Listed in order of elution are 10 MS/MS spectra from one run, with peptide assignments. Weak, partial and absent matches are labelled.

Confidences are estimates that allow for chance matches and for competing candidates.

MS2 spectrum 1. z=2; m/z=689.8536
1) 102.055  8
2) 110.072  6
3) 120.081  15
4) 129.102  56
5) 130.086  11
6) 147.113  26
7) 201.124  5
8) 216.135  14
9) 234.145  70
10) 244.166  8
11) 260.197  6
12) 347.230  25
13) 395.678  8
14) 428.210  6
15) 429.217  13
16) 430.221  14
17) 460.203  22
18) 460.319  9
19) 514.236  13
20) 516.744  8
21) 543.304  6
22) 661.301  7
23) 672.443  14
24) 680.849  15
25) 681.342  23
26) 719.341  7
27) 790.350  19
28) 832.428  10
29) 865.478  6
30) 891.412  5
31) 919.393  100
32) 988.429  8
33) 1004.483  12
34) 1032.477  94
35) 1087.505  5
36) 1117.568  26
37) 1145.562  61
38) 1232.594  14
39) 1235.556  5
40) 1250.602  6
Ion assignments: 102.06: imm(E) | 120.08: imm(F) | 129.10: y1-H2O | 130.09: y1-NH3 | 147.11: y1 | 201.12: internal IS | 216.14: y2-H2O | 234.15: y2 | 347.23: y3 | 395.68: b6^2+ | 460.20: b7^2+ | 460.32: y4 | 514.24: b4 | 516.74: b8^2+ | 661.30: b5 | 680.85: parent-H2O^2+ | 681.34: parent-NH3^2+ | 790.35: b6 | 919.39: b7 | 1004.48: a8 | 1032.48: b8 | 1117.57: a9 | 1145.56: b9 | 1232.59: b10
Proposed peptide: NRQDFEEIISK 99%
Chemical formula: C59H95N17O21 | Mass error: +2.8 ppm | Measured neutral mass: 1377.693 Da

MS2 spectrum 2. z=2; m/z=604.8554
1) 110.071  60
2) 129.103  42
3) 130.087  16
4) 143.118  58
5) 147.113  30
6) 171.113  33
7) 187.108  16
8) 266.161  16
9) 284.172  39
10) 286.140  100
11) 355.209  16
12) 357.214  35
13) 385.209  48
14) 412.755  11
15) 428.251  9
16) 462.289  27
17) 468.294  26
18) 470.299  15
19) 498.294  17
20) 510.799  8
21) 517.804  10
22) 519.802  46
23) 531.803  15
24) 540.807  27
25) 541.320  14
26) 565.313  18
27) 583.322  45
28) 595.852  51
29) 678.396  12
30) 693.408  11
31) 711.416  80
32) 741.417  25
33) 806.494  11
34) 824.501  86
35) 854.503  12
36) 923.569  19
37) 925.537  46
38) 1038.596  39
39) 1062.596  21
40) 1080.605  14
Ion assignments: 110.07: imm(H) | 129.10: y1-H2O | 130.09: y1-NH3 | 143.12: a2 | 147.11: y1 | 171.11: b2 | 266.16: y2-H2O | 284.17: y2 | 286.14: b3 | 355.21: y3 | 357.21: a4 | 385.21: b4 | 412.76: y7^2+ | 428.25: internal KDIA | 462.29: y8^2+ | 468.29: y4 | 470.30: a5 | 498.29: b5 | 510.80: y9-H2O^2+ | 519.80: y9^2+ | 531.80: b10^2+ | 565.31: y5-H2O | 583.32: y5 | 595.85: parent-H2O^2+ | 693.41: y6-H2O | 711.42: y6 | 741.42: b7 | 806.49: y7-H2O | 824.50: y7 | 854.50: b8 | 923.57: y8 | 925.54: b9 | 1038.60: y9 | 1062.60: b10
Proposed peptide: GLDVLKDIAHK 99%
Chemical formula: C54H93N15O16 | Mass error: +3.1 ppm | Measured neutral mass: 1207.696 Da

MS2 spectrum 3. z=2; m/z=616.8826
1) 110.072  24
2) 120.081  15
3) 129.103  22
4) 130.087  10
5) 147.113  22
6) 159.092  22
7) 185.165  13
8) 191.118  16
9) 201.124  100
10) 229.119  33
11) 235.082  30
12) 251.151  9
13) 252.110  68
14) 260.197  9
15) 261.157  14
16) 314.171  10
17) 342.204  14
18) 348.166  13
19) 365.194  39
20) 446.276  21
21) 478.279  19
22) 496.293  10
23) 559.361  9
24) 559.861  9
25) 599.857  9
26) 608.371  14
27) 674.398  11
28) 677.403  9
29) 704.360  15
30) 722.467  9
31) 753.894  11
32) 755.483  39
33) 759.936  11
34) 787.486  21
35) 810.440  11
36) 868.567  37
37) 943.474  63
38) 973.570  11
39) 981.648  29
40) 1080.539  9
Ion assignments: 110.07: imm(H) | 129.10: y1-H2O | 130.09: y1-NH3 | 147.11: y1 | 159.09: imm(W) | 235.08: b2-NH3 | 251.15: internal HI | 252.11: b2 | 260.20: y2 | 348.17: b3-NH3 | 365.19: b3 | 446.28: y3 | 478.28: b4 | 496.29: internal PVIW | 559.36: y4 | 559.86: y9^2+ | 608.37: parent-NH3^2+ | 674.40: b6 | 755.48: y6 | 787.49: b7 | 868.57: y7 | 973.57: b8 | 981.65: y8
Proposed peptide: NHILPVIWLK 99%
Chemical formula: C61H97N15O12 | Mass error: +5.3 ppm | Measured neutral mass: 1231.751 Da

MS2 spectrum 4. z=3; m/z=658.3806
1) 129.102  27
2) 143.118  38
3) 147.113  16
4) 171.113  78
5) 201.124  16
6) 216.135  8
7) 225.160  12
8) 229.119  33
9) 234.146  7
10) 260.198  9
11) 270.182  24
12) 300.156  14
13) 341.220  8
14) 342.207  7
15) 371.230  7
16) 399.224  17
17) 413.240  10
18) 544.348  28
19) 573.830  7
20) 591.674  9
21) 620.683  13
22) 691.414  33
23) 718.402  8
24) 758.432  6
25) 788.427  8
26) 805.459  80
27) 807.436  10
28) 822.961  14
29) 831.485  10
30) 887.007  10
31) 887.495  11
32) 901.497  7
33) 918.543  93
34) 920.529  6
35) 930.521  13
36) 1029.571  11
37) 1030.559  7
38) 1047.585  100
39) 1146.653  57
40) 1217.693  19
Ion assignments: 129.10: y1-H2O | 147.11: y1 | 201.12: b2 | 216.14: y2-H2O | 234.15: y2 | 591.67: y15^3+ | 620.68: y16^3+ | 718.40: y6 | 758.43: y13^2+ | 822.96: y14^2+ | 831.49: y7 | 887.01: y15^2+ | 930.52: y16^2+
Proposed peptide: ISKETQVVEKLLEEISK 90%
Chemical formula: C87H153N21O30 | Mass error: +5.4 ppm | Measured neutral mass: 1972.120 Da
Probably mixed in: VAVELNFGNLLK [z=2] - 171.11: b2 | 260.20: y2 | 270.18: b3 | 399.22: b4 | 544.35: y5 | 691.41: y6 | 805.46: y7 | 918.54: y8 | 1047.59: y9 | 1146.65: y10 | 1217.69: y11

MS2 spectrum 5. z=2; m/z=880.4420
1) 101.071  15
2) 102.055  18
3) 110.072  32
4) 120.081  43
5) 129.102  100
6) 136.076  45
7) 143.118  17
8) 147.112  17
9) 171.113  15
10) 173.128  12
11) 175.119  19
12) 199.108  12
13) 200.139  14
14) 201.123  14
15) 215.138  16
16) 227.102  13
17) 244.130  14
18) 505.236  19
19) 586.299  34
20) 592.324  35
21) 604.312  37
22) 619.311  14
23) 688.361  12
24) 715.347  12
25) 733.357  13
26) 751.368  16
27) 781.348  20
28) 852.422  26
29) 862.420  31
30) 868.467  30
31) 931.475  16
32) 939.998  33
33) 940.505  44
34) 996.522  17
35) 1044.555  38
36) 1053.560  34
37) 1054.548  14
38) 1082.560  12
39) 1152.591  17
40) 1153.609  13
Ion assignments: 101.07: imm(Q) | 129.10: y1-H2O | 143.12: a2 | 147.11: y1 | 171.11: b2 | 751.37: y12-NH3^2+ | 931.48: y7 | 1044.56: y8
Proposed peptide: GIADDMILQDWLNQK 90%
Chemical formula: C77H122N20O25S | Mass error: +4.8 ppm | Measured neutral mass: 1758.869 Da

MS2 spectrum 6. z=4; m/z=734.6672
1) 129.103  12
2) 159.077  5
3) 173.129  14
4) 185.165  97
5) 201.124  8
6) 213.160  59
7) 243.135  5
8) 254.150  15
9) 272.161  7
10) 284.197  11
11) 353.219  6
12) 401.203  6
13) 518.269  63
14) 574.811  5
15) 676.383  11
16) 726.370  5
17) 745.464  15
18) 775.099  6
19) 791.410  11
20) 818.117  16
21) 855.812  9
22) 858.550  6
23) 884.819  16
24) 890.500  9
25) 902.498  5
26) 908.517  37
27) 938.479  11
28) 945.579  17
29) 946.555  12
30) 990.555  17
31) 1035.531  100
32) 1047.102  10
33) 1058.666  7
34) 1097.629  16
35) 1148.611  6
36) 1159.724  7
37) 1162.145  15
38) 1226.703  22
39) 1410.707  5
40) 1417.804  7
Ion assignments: 159.08: internal AS | 173.13: internal SI-CO | 185.17: a2 | 201.12: internal SI | 213.16: b2 | 243.14: internal IE | 254.15: internal LAS-H2O | 272.16: internal LAS | 284.20: b3 | 353.22: b4-H2O | 401.20: internal ASIE | 518.27: y8^2+ | 574.81: y9^2+ | 676.38: y5 | 775.10: y19^3+ | 791.41: y6 | 818.12: y20^3+ | 855.81: y21^3+ | 884.82: y22^3+ | 890.50: y14^2+ | 938.48: y7 | 990.56: y16^2+ | 1035.53: y8 | 1047.10: y17^2+ | 1097.63: y18^2+ | 1148.61: y9 | 1162.15: y19^2+ | 1410.71: y11
Proposed peptide: VLASIEETLSIKIKDFLPFDMEKLR 99%
Chemical formula: C135H223N31O39S | Mass error: +8.7 ppm | Measured neutral mass: 2934.640 Da

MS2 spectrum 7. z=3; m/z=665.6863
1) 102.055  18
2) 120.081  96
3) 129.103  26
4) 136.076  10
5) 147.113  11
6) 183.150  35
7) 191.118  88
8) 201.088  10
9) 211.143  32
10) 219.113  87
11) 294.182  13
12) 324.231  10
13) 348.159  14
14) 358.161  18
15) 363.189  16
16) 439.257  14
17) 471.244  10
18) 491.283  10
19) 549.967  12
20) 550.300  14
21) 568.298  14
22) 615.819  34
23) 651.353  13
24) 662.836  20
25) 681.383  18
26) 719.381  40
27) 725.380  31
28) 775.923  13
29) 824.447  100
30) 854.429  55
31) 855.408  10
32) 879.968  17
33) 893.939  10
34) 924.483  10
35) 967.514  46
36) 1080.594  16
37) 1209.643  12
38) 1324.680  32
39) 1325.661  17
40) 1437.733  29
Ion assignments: 102.06: imm(E) | 120.08: imm(F) | 129.10: y1-H2O | 147.11: y1 | 183.15: internal PI-CO | 191.12: a2 | 201.09: internal AE | 211.14: internal PI | 219.11: b2 | 324.23: internal PIL | 348.16: b3 | 358.16: internal LDE | 363.19: y3 | 439.26: internal PILD | 471.24: internal ILDE | 491.28: y4 | 549.97: y14^3+ | 550.30: y14^3+ iso1 | 568.30: internal PILDE | 662.84: y11^2+ | 681.38: internal PILDEL | 719.38: y12^2+ | 725.38: y6 | 775.92: y13^2+ | 824.45: y14^2+ | 854.43: y7 | 879.97: y15-H2O^2+ | 924.48: y16^2+ | 967.51: y8 | 1080.59: y9 | 1209.64: y10 | 1324.68: y11 | 1437.73: y12
Proposed peptide: FAEPILDELIESFKSEK 99%
Chemical formula: C92H143N19O30 | Mass error: +6.1 ppm | Measured neutral mass: 1994.037 Da

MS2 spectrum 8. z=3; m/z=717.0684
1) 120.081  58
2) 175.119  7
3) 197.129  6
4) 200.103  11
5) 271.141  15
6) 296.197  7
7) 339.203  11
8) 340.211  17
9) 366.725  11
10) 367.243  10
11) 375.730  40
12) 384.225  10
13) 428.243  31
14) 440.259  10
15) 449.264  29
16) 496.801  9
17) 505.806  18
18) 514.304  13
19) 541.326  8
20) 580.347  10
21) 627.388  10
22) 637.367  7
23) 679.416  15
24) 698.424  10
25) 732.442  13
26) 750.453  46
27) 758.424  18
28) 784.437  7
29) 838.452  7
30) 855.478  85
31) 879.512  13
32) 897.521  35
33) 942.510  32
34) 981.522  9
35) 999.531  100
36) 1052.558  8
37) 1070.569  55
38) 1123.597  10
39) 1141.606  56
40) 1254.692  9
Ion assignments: 120.08: imm(F) | 197.13: b2-H2O | 637.37: b11^2+ | 942.51: b8
Proposed peptide: LTEKELIDALFEMKDILK 60%
Measured neutral mass: 2148.183 Da
Probably mixed in: QAAIPVVAFIAAGSPPMILER [z=3] - 175.12: y1 | 200.10: b2 | 271.14: b3 | 384.23: b4 | 580.35: b6 | 679.42: b7 | 750.45: b8 | 758.42: y6 | 855.48: y7 | 897.52: b9 | 999.53: y9 | 1070.57: y10 | 1141.61: y11 | 1254.69: y12

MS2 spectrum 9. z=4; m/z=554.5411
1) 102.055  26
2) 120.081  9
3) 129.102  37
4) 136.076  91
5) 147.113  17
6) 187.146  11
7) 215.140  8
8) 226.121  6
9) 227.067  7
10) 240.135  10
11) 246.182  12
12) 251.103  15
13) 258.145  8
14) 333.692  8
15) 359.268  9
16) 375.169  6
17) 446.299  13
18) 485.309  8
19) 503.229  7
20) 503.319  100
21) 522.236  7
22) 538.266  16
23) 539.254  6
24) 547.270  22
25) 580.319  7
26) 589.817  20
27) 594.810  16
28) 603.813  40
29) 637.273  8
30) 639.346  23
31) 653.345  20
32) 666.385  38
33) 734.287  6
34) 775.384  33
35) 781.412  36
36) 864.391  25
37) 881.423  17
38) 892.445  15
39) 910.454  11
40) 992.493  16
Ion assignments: 102.06: imm(E) | 120.08: imm(F) | 129.10: y1-H2O | 136.08: imm(Y) | 147.11: y1 | 215.14: y4-NH3^2+ | 226.12: b2-H2O | 240.14: internal GSL-H2O | 246.18: y2 | 258.15: internal GSL | 333.69: y6^2+ | 359.27: y3 | 375.17: b3 | 446.30: y4 | 485.31: y5-H2O | 503.32: y5 | 522.24: b4 | 538.27: b9-H2O^2+ | 547.27: b9^2+ | 594.81: b10-H2O^2+ | 603.81: b10^2+ | 637.27: b5 | 653.35: b11^2+ | 666.39: y6 | 734.29: b6-NH3 | 775.38: b13^2+ | 781.41: y7 | 864.39: b7 | 892.45: y8-H2O | 910.45: y8 | 992.49: b8
Proposed peptide: KDMFDNLKTLVEDYGSLVK 99%
Chemical formula: C99H159N23O32S | Mass error: +5.0 ppm | Measured neutral mass: 2214.135 Da

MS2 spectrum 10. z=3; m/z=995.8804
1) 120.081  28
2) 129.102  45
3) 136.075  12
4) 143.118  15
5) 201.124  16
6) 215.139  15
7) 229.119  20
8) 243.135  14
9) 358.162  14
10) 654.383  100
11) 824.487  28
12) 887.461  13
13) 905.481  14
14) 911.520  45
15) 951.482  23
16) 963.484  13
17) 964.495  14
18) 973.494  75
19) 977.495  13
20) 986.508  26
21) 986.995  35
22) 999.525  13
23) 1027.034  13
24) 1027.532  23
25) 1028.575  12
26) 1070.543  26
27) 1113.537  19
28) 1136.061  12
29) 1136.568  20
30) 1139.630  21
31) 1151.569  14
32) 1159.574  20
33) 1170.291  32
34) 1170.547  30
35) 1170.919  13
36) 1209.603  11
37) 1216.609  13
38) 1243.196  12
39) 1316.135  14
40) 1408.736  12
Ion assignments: 120.08: imm(F) | 129.10: y1-H2O | 143.12: a2 | 201.12: y2-NH3 | 654.38: y6 | 824.49: y8 | 911.52: y9 | 1139.63: y11
Proposed peptide: GLSEDEASSLIIKGFLSVDISGLPPELAK 60%
Measured neutral mass: 2984.619 Da

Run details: The study covers Nitratidesulfovibrio vulgaris str. Hildenborough and Methanococcus maripaludis S2. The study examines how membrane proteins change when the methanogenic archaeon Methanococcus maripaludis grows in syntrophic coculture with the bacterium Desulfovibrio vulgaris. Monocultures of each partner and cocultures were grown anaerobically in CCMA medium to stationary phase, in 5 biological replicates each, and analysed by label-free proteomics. Sample conditions: treatment: monoculture; material: whole cells; medium: CCMA medium, anaerobic, 37 °C; time: stationary phase. The proteins were cleaved with trypsin. Recorded with HCD fragmentation (instrument: Orbitrap Exploris 480).